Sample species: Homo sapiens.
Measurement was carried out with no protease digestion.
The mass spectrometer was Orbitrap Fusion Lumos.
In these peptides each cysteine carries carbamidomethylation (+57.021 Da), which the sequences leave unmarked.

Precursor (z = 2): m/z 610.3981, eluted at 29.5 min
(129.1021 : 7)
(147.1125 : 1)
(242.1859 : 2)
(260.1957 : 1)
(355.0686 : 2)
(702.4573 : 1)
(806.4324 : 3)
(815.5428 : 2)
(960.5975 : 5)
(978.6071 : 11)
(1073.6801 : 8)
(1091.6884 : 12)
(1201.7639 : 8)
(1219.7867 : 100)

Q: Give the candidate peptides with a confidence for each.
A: KLYLSRAKLK - secure

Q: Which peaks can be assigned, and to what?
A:
129.1021: y1-H2O
147.1125: y1
242.1859: b2
260.1957: y2
702.4573: y6
815.5428: y7
960.5975: b8
978.6071: y8
1073.6801: b9
1091.6884: y9
1219.7867: precursor